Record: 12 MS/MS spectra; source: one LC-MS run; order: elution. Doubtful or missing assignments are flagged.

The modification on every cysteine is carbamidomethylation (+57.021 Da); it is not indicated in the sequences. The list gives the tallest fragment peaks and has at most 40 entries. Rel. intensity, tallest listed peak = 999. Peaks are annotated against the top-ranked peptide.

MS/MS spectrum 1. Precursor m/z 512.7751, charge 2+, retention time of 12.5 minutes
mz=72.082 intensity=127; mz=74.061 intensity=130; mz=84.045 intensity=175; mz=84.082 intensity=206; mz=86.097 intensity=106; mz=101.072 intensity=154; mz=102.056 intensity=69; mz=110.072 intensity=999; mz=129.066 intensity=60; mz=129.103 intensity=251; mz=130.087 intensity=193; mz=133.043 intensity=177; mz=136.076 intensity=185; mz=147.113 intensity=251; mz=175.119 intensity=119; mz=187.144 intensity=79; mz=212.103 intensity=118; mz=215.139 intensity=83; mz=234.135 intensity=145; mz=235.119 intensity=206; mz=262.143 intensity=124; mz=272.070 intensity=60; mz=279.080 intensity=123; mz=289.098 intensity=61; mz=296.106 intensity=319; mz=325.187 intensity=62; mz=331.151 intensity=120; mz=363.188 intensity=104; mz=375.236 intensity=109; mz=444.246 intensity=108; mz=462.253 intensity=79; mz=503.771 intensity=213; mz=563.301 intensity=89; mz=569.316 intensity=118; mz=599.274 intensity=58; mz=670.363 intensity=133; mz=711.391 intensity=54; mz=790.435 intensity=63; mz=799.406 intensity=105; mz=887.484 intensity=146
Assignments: 110.072 H immonium; 129.103 y1-H2O; 147.113 y1; 503.771 prec-H2O++; 84.082 K-NH3 immonium; 235.119 b2; 130.087 y1-NH3; 887.484 y8; 74.061 T immonium; 72.082 V immonium; 262.143 y2; 331.151 b3-H2O; 212.103 int PN; 444.246 y8++; 86.097 L/I immonium; 363.188 y3; 215.139 int IT; 187.144 int IT-CO; 790.435 y7; 325.187 int PNI
Peptide call: HPNITVTDK - 0.99
Another precursor seems to contribute: CYQCQETGHISR, charge 3, m/z 513.56; its peaks: 175.119 y1; 375.236 y3; 569.316 y5; 670.363 y6; 799.406 y7

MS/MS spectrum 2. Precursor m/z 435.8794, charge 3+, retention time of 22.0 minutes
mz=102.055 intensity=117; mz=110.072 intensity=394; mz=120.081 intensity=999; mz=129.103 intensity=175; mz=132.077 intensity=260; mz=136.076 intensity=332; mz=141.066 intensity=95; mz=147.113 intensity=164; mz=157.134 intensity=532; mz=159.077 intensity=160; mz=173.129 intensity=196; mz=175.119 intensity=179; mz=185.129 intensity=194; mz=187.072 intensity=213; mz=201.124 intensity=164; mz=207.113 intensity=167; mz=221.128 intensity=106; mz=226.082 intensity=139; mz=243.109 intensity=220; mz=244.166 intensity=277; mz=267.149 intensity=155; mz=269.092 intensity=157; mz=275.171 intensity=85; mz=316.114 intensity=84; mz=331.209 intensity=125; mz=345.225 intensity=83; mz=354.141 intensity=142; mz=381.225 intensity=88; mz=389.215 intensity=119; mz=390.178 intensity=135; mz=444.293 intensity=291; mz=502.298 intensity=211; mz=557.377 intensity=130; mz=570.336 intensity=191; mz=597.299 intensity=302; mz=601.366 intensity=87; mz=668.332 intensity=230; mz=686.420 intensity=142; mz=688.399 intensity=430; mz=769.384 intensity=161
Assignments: 120.081 F immonium; 110.072 H immonium; 597.299 y5; 244.166 y2; 668.332 y6; 243.109 b2; 129.103 y1-H2O; 147.113 y1; 769.384 y7; 354.141 int SEH; 226.082 b2-NH3; 390.178 b3; 102.055 E immonium; 381.225 y3
Peptide call: NQFFTASEHPK - 0.99

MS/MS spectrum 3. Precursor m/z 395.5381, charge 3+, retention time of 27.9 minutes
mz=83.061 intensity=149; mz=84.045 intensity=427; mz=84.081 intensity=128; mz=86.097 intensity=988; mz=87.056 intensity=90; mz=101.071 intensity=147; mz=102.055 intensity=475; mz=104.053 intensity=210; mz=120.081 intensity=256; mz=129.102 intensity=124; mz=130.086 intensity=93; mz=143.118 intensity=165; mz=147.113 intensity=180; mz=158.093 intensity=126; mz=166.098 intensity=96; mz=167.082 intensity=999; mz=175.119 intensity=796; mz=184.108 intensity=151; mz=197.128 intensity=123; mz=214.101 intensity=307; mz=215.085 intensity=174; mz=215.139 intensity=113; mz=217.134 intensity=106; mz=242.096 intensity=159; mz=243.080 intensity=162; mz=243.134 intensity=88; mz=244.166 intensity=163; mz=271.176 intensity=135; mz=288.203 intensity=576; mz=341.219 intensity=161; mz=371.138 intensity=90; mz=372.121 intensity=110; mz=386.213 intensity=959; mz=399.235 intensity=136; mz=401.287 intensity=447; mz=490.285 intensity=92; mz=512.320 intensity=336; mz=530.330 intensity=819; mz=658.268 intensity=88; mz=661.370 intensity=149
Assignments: 86.097 L/I immonium; 102.055 a1; 84.045 E-H2O immonium; 104.053 M immonium; 147.113 y1; 244.166 y2; 341.219 y3; 101.071 Q immonium; 84.081 K-NH3 immonium; 129.102 y1-H2O; 215.139 a2; 130.086 y1-NH3; 87.056 N immonium; 243.134 b2
Peptide call: ELVQEMNPPK - 0.90

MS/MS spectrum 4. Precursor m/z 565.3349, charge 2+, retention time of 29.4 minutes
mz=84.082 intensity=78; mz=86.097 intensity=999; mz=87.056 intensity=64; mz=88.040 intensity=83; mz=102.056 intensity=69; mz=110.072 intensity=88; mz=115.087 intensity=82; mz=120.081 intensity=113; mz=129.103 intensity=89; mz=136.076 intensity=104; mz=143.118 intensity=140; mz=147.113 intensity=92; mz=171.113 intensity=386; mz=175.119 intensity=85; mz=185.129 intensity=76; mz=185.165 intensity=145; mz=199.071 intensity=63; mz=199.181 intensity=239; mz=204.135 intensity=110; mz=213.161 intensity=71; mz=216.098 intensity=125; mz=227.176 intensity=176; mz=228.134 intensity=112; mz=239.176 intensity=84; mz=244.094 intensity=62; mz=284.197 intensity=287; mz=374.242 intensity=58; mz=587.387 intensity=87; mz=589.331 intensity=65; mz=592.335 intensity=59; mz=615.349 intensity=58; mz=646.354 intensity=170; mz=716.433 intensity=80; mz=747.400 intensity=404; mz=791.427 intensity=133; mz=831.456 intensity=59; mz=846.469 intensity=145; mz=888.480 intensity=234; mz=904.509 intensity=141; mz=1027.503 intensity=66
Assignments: 86.097 L/I immonium; 747.400 y9; 171.113 b2; 284.197 b3; 646.354 y8; 846.469 y10; 185.165 int LV-CO; 143.118 a2; 216.098 int TGG; 228.134 int GLG; 204.135 y2; 147.113 y1; 129.103 y1-H2O; 84.082 K-NH3 immonium; 185.129 int AL; 213.161 int LV; 589.331 y7; 374.242 y4
Peptide call: VALVTGGGTGLGK - 0.90; or IAVVTGGASGIGK - 0.10

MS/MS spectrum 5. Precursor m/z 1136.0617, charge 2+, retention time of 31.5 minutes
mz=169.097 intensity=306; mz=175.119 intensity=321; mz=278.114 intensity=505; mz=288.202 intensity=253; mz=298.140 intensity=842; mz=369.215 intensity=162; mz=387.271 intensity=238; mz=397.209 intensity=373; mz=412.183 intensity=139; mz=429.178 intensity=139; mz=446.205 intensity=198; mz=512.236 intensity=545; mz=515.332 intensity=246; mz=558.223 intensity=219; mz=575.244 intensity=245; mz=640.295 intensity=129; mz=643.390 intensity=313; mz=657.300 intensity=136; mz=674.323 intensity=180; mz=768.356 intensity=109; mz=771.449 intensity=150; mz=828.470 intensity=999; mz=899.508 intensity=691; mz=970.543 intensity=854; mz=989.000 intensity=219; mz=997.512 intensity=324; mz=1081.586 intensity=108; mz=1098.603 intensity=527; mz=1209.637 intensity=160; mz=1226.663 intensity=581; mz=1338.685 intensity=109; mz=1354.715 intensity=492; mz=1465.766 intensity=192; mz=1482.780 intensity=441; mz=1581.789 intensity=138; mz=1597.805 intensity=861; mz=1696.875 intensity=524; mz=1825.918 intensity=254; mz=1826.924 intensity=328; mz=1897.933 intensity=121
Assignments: 828.470 y7; 1597.805 y14; 970.543 y9; 298.140 int PAE; 899.508 y8; 1226.663 y11; 512.236 int PAEVD; 1098.603 y10; 1696.875 y15; 278.114 b2; 1354.715 y12; 1482.780 y13; 397.209 int PAEV; 1826.924 y16 iso1; 997.512 y18++; 175.119 y1; 643.390 y5; 169.097 int PA; 1825.918 y16; 288.202 y2; 515.332 y4; 575.244 b5; 387.271 y3; 558.223 b5-NH3; 989.000 y18-NH3++; 446.205 b4; 1465.766 y13-NH3; 1209.637 y11-NH3; 771.449 y6; 429.178 b4-NH3; 412.183 int NPAE; 640.295 int PAEVDQ; 1081.586 y10-NH3
Peptide call: YNPAEVDQQQQAAGQQQVIR - 0.99

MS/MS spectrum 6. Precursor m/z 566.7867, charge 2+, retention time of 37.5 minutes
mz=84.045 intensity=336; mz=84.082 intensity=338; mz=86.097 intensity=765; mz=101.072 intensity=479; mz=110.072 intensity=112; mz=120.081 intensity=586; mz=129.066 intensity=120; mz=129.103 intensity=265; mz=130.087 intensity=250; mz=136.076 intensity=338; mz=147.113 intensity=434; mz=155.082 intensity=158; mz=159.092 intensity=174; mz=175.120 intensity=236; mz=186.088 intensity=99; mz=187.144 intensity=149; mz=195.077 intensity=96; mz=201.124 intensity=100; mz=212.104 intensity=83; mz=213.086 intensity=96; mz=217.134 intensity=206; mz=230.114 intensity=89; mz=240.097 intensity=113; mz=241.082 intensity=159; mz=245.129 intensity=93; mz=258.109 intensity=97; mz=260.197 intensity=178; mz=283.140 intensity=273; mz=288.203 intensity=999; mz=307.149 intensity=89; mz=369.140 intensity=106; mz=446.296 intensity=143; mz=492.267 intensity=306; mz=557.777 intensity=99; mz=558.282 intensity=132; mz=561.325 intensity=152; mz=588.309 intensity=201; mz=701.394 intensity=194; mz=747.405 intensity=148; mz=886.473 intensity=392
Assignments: 86.097 L/I immonium; 101.072 a1; 147.113 y1; 84.082 K-NH3 immonium; 84.045 E-H2O immonium; 129.103 y1-H2O; 130.087 y1-NH3; 260.197 y2; 159.092 W immonium; 241.082 b2-NH3; 561.325 y5; 747.405 y6; 446.296 y4; 558.282 prec-H2O++ iso1; 240.097 b2-H2O; 369.140 b3-NH3; 557.777 prec-H2O++; 258.109 b2; 230.114 a2
Peptide call: QEQWDSVIK - 0.99

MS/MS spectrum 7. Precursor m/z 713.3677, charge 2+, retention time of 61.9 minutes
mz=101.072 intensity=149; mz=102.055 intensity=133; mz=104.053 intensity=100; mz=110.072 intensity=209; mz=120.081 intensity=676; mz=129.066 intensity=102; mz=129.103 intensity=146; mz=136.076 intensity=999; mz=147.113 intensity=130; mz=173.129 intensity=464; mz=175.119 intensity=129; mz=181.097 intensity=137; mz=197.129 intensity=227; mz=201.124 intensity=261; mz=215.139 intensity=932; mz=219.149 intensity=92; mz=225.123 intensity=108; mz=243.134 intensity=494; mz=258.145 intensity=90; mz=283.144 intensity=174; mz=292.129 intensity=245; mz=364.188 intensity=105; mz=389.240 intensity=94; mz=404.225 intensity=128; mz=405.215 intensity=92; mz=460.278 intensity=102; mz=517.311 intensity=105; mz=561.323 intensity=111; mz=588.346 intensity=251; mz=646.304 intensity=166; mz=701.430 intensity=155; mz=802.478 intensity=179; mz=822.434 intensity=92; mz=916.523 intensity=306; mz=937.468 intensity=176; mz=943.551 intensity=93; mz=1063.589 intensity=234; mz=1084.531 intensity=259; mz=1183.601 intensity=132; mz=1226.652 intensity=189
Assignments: 215.139 a2; 120.081 F immonium; 243.134 b2; 1084.531 y9; 937.468 y8; 129.103 y1-H2O; 102.055 a1; 1183.601 y10; 147.113 y1; 561.323 y5; 225.123 b2-H2O; 460.278 y4; 389.240 y3; 822.434 y7; 258.145 y2-H2O
Peptide call: EIVFDNFTALEK - 0.99
Another precursor seems to contribute: SIYFNTLALAGTR, charge 2, m/z 713.89; its peaks: 175.119 y1; 201.124 b2; 364.188 b3; 404.225 y4; 517.311 y5; 588.346 y6; 701.430 y7; 802.478 y8; 916.523 y9; 1063.589 y10; 1226.652 y11

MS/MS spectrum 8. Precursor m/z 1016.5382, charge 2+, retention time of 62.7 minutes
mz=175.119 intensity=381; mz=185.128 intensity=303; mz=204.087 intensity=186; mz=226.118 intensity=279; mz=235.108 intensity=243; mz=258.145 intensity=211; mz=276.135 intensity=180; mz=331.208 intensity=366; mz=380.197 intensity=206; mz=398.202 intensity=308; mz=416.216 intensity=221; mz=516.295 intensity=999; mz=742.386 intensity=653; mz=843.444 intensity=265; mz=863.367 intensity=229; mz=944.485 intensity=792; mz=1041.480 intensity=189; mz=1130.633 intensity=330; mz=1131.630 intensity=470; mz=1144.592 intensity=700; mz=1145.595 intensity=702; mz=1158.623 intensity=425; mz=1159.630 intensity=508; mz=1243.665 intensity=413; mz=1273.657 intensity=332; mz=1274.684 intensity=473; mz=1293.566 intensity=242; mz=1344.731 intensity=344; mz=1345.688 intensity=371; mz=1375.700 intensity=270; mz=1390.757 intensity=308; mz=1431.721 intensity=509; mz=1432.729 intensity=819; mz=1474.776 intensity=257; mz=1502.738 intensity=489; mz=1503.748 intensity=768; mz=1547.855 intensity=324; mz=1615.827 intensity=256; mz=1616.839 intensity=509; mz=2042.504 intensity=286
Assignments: 944.485 y9; 1145.595 y11 iso1; 1144.592 y11; 742.386 y7; 1243.665 y12; 175.119 y1; 331.208 y3; 1344.731 y13; 1273.657 b12-NH3; 398.202 int TPAQ; 185.128 b2; 843.444 y8; 416.216 int QTVS
Peptide call: AIIDFQTVSITTPAQDVGR - 0.99

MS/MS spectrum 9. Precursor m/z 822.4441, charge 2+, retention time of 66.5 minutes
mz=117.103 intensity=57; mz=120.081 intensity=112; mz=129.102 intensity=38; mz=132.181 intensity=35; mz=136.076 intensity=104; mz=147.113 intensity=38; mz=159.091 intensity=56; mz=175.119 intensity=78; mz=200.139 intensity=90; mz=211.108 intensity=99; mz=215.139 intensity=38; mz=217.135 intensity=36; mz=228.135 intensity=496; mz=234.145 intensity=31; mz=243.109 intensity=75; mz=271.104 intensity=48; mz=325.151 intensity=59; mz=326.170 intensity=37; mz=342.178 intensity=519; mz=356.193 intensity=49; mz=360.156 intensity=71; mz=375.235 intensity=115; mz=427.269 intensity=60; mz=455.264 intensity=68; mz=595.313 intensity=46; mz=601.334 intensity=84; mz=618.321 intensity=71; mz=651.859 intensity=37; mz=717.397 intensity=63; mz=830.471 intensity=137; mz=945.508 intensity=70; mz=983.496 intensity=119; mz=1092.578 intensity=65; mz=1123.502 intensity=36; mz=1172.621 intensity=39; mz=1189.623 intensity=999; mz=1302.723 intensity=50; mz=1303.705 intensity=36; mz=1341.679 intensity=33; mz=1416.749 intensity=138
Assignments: 1189.623 y10; 342.178 b3; 228.135 b2; 1416.749 y12; 830.471 y7; 375.235 y3; 120.081 F immonium; 211.108 b2-NH3; 200.139 a2; 175.119 y1; 243.109 int QN; 618.321 y5; 360.156 int PFD; 945.508 y8; 455.264 b4; 1092.578 y9; 717.397 y6; 427.269 a4; 325.151 b3-NH3; 1302.723 y11; 356.193 int QNL; 595.313 y10++; 651.859 y11++
Peptide call: VQNLPFDLVQDSIR - 0.99

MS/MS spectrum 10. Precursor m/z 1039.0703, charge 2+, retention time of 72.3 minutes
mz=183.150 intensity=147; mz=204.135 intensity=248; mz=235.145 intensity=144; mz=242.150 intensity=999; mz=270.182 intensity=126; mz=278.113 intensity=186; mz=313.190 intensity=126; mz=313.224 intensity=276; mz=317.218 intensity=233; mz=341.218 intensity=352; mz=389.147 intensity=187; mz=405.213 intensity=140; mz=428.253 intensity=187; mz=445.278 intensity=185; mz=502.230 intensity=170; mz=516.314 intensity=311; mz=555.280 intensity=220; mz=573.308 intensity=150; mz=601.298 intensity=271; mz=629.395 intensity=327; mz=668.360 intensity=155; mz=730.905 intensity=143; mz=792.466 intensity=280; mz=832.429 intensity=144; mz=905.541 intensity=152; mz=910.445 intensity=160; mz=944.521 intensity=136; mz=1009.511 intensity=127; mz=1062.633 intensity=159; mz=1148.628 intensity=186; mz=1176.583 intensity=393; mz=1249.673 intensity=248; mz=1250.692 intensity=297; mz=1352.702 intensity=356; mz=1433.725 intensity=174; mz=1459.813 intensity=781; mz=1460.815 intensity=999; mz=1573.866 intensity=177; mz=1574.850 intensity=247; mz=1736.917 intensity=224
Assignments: 242.150 b3; 1460.815 y13 iso1; 1459.813 y13; 341.218 b4; 629.395 y6; 516.314 y5; 792.466 y7; 313.224 a4; 601.298 b6-NH3; 1249.673 y11; 204.135 y2; 317.218 y3; 1736.917 y15; 555.280 int PITNE; 428.253 y4-NH3; 1148.628 y10; 278.113 int YN; 445.278 y4; 1573.866 y14; 668.360 int PITNEL; 905.541 y8; 270.182 int GIV
Peptide call: AGIVYNPITNELYLAQLGK - 0.99

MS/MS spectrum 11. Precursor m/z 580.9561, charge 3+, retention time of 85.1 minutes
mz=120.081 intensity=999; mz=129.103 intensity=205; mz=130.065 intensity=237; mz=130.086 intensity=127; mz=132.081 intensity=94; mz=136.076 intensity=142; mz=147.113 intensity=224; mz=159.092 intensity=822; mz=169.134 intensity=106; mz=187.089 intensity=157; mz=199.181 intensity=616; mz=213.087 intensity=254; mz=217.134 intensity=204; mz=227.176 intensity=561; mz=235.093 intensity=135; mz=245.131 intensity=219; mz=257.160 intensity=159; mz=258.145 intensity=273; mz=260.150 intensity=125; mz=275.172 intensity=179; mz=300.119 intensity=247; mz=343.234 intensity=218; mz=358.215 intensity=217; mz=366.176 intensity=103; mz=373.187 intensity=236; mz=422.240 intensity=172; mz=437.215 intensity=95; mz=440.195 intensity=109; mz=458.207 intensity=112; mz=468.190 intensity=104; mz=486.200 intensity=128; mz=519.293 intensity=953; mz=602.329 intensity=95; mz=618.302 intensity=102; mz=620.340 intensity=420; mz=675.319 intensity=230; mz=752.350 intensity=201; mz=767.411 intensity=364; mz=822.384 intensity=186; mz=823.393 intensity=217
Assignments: 120.081 F immonium; 519.293 y4; 159.092 W immonium; 199.181 a2; 227.176 b2; 620.340 y5; 767.411 y6; 258.145 y2-NH3; 213.087 int PD; 300.119 int PDS; 373.187 int PFQ; 147.113 y1; 245.131 int LM; 358.215 b3; 129.103 y1-H2O; 275.172 y2; 422.240 y3; 257.160 y2-H2O; 486.200 int PDSW; 130.086 y1-NH3; 260.150 y4++; 602.329 y5-H2O
Peptide call: LLMMPDSWFTPFQK - 0.99
Another precursor seems to contribute: DLHASLDAVFGGNWNK, charge 3, m/z 581.96; its peaks: 366.176 b3; 437.215 b4; 618.302 y5; 675.319 y6; 822.384 y7; 823.393 b8

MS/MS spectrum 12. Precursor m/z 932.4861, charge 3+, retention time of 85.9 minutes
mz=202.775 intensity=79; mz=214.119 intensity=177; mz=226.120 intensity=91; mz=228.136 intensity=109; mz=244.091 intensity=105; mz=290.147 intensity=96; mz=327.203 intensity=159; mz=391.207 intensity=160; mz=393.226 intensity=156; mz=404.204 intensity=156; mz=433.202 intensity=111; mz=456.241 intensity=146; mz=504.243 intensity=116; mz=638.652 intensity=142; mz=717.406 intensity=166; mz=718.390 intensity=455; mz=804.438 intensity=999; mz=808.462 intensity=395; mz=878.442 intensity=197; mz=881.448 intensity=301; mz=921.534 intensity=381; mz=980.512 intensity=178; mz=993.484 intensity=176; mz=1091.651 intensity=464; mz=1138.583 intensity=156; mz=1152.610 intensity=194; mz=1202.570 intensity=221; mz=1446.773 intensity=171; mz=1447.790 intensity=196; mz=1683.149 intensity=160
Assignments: 1091.651 y10; 808.462 y7; 921.534 y8; 214.119 b2; 327.203 b3; 456.241 b4
Peptide call: NVLETQSVDGGSTSDTIGLISFVQSLK - 0.60

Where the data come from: The runs appear to be proteomic (1 µg total) injections of what may be sand samples, possibly extracted with acetic acid. They fall into two groups (e1 and e2) with three runs each. The digestion used trypsin. The method of fragmentation was HCD.